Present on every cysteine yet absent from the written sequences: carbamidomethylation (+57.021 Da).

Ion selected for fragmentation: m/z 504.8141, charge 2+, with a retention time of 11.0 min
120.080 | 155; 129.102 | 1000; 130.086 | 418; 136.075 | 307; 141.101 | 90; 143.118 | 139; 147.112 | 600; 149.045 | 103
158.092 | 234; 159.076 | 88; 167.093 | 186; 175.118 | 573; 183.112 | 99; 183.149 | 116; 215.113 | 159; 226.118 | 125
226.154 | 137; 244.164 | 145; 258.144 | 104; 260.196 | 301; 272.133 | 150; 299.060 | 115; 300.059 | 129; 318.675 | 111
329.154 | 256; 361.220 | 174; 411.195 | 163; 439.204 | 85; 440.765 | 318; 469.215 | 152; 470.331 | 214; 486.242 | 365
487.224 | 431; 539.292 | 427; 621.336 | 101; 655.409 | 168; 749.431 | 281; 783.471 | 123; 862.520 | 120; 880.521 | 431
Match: KPQGQPILK
Confidence in the match: 0.99
Not ruled out: none found
Modified residues: none; Calculated monoisotopic mass: 1007.6128 Da; Precursor mass error: +0.9 ppm; Intensity explained: 52%; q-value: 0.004
Interpreted peaks: y1-H2O 129.10, y1-NH3 130.09, y1 147.11, b2 226.15, y2 260.20, b6^2 318.68, int(PQGQ) 411.20, y8^2 440.77, y4 470.33, b5 539.29, int(PQGQPI) 621.34, y6 655.41, b7 749.43, y7 783.47, b8 862.52, y8 880.52

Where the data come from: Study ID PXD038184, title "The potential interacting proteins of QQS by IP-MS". The material is from Arabidopsis thaliana. Experimental condition: material: anthers; time: flower stage 12-15; extract: immunoprecipitate. enzyme=trypsin. The instrument was LTQ, and the fragmentation method was HCD.